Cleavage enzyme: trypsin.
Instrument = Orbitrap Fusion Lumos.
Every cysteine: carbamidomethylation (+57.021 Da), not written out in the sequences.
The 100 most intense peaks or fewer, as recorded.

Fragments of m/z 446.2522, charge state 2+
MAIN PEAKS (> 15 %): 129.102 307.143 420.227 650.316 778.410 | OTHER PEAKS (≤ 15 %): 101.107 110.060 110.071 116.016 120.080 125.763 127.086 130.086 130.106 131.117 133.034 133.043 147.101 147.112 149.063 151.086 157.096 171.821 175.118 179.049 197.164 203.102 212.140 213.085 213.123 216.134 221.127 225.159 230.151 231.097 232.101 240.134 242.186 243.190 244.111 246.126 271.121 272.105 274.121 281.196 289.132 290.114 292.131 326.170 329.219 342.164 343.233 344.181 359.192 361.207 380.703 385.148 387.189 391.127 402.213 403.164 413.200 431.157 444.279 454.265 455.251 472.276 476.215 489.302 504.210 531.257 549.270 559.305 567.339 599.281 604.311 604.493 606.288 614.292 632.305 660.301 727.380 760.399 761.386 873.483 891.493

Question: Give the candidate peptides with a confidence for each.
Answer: {"IKTELCK": 0.99}

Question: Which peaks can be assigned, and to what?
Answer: y1-H2O at 129.102, y5 at 650.316, y6 at 778.410, y2 at 307.143, y3 at 420.227, y6-NH3 at 761.386, TE internal at 231.097, y4 at 549.270, y5-H2O at 632.305, TEL internal at 344.181, b2 at 242.186, y1 at 147.112, imm C(cam) at 133.043, LC internal at 274.121, precursor at 891.493, y2-H2O at 289.132, y1-H2O+i at 130.106, y6-H2O at 760.399, y1-NH3 at 130.086, y6-H2O²⁺ at 380.703, y4-H2O at 531.257, TELC internal at 504.210, b4 at 472.276, b2-NH3 at 225.159, y2-NH3 at 290.114, TE-CO internal at 203.102, TEL-H2O internal at 326.170, LC-CO internal at 246.126, ELC internal at 403.164, imm K at 101.107, b4-H2O at 454.265, b3 at 343.233, KTE internal at 359.192, KT internal at 230.151, b6-H2O at 727.380, y3-H2O at 402.213, TE-H2O internal at 213.085, b4-NH3 at 455.251, a4 at 444.279, TE internal+i at 232.101, b2+i at 243.190, KT-H2O internal at 212.140

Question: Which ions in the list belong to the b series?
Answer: b2, b3 and b4.

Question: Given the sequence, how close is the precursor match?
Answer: The calculated m/z comes out at 446.2520, for an error of +0.3 ppm.

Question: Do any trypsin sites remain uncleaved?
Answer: The sequence shows 1: after K2.

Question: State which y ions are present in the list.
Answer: y1, y2, y3, y4, y5 and y6.